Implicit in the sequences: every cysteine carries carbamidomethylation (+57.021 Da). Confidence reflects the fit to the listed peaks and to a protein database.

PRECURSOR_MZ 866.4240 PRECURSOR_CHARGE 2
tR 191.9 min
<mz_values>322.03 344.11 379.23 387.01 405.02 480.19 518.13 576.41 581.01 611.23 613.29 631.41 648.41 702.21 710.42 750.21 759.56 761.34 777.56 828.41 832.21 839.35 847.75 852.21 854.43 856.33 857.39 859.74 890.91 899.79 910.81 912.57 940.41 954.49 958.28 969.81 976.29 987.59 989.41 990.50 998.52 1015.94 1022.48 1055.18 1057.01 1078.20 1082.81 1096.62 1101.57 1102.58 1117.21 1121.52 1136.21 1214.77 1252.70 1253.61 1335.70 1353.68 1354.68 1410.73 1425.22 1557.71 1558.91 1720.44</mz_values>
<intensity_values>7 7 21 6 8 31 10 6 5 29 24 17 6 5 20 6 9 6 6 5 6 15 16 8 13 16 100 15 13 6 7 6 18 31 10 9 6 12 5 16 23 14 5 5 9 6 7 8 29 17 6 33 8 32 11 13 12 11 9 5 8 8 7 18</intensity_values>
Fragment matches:
mz,ion
857.39,precursor-H2O++
1121.52,b10+
1214.77,y10+
954.49,y8+
480.19,y4+
611.23,y5+
1101.57,y9+
613.29,b6-H2O+
379.23,y3+
710.42,y6+
1102.58,y9+ M+1
631.41,b6+
839.35,y7+
1335.70,b12-H2O+
1353.68,b12+
1252.70,b11+
518.13,b5+
1354.68,b12+ M+1
405.02,b4+
1557.71,b14+
322.03,y2+
1022.48,b9+
1410.73,b13+
Possible identities:
1. FGSLLIFDEVMTGFR	0.99
Modified residues: none | Chemical formula: C81H122N18O22S | Intensity explained: 56% | Backbone bonds with an ion: 11 of 14 | Protein: Glutamate-1-semialdehyde 2,1-aminomutase (hemL2, K0NMZ4) | Species: Desulfobacula toluolica | Measured neutral mass: 1730.833 Da | Residues the ladder does not order: F1-L4

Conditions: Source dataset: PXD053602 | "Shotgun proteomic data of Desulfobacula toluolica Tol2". The sample comes from Desulfobacula toluolica Tol2. The study compares proteomes of the sulfate-reducing bacterium Desulfobacula toluolica Tol2 grown on different organic substrates, as part of a comparative proteogenomic analysis of six Desulfobacteraceae members. Soluble proteins were analysed by gel-free shotgun proteomics for each substrate condition. The sample: strain: Tol2; material: cells. Proteins were cut into peptides with trypsin. Measured on Bruker Daltonics amaZon series. Fragment tolerance: 0.5 m/z.